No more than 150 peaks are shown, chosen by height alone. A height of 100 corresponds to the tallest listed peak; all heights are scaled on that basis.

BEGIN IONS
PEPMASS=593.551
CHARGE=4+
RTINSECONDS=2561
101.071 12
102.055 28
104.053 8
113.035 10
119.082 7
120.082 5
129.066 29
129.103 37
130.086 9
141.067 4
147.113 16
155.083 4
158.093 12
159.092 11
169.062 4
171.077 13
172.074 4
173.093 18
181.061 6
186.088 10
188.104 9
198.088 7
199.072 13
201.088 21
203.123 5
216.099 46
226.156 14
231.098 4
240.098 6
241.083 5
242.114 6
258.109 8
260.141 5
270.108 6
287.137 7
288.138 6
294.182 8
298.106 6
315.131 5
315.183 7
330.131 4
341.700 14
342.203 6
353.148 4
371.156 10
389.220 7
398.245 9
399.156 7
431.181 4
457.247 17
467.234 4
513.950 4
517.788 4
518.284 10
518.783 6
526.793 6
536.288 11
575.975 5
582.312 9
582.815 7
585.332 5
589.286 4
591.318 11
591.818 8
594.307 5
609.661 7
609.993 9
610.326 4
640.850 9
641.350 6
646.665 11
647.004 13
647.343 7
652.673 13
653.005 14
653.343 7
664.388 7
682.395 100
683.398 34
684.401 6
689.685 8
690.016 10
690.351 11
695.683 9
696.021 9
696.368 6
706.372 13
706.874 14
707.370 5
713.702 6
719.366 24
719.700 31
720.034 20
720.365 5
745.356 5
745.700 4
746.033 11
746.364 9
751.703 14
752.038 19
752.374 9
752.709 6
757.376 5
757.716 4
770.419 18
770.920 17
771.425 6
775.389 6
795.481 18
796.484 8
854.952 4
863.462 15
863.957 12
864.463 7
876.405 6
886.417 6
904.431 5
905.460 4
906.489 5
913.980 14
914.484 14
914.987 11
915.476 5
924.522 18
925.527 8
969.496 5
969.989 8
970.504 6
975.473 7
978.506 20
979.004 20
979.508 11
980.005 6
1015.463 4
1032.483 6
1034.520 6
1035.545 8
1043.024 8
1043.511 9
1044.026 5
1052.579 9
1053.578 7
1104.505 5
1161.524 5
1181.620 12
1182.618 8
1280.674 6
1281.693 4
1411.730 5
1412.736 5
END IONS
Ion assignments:
imm. Q: 101.071
imm. E: 102.055
imm. M: 104.053
imm. F: 120.082
y1-H2O: 129.103
y1-NH3: 130.086
y1: 147.113
internal NA-CO: 158.093
imm. W: 159.092
internal AE-CO: 173.093
internal NA: 186.088
a2: 188.104
b2-H2O: 198.088
b2-NH3: 199.072
internal AE: 201.088
b2: 216.099
internal PK: 226.156
internal ET: 231.098
internal EQ-H2O: 240.098
internal EQ: 258.109
internal KM: 260.141
b3-NH3: 270.108
b3: 287.137
y2: 294.182
internal NAE: 315.131
internal WK: 315.183
internal AEE: 330.131
y5 2+: 341.700
y5 2+ isotope: 342.203
internal PKY: 389.220
y6 2+: 398.245
b4-NH3: 399.156
internal AEET: 431.181
y3: 457.247
y12 3+: 513.950
y8-H2O 2+: 517.788
y8-NH3 2+: 518.284
y8-NH3 2+ isotope: 518.783
y8 2+: 526.793
internal PKYF: 536.288
y13 3+: 575.975
y9-H2O 2+: 582.312
y9-H2O 2+ isotope: 582.815
parent-NH3 4+: 589.286
y9 2+: 591.318
y9 2+ isotope: 591.818
y14 3+: 609.661
y14 3+ isotope: 609.993
y14 3+ 2nd isotope: 610.326
y10 2+: 640.850
y10 2+ isotope: 641.350
y15 3+: 652.673
y15 3+ isotope: 653.005
y15 3+ 2nd isotope: 653.343
y5: 682.395
y5 isotope: 683.398
y5 2nd isotope: 684.401
y16 3+: 695.683
y16 3+ isotope: 696.021
y11 2+: 706.372
y11 2+ isotope: 706.874
y11 2+ 2nd isotope: 707.370
y17 3+: 719.366
y17 3+ isotope: 719.700
y17 3+ 2nd isotope: 720.034
y17 3+ 3rd isotope: 720.365
y18 3+: 757.376
y18 3+ isotope: 757.716
y12 2+: 770.419
y12 2+ isotope: 770.920
y12 2+ 2nd isotope: 771.425
y6: 795.481
y6 isotope: 796.484
y13-NH3 2+: 854.952
y13 2+: 863.462
y13 2+ isotope: 863.957
y13 2+ 2nd isotope: 864.463
y14-NH3 2+: 905.460
y14 2+: 913.980
y14 2+ isotope: 914.484
y14 2+ 2nd isotope: 914.987
y7: 924.522
y7 isotope: 925.527
y15-H2O 2+: 969.496
y15-NH3 2+: 969.989
y15 2+: 978.506
y15 2+ isotope: 979.004
y15 2+ 2nd isotope: 979.508
y15 2+ 3rd isotope: 980.005
y16-NH3 2+: 1034.520
y8-NH3: 1035.545
y16 2+: 1043.024
y8: 1052.579
y8 isotope: 1053.578
y9: 1181.620
y9 isotope: 1182.618
y11: 1411.730
y11 isotope: 1412.736
Possible sequences:
* TNAEETWKMVEQELPKYFK - secure
Modifications: none | Explained intensity: 75% | From protein: 2-oxoglutarate ferredoxin oxidoreductase subunit beta (SAMN02745219_02101, A0A1M6HU90) | Residues: 219-237 | Residues the ladder does not order: P15-K16

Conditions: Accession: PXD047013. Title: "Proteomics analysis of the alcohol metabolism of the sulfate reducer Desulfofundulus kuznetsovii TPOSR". Biological source: Desulfofundulus sp. TPOSR. Enzymatic digestion was performed using trypsin. Instrument: Orbitrap Exploris 480 (fragmentation by HCD).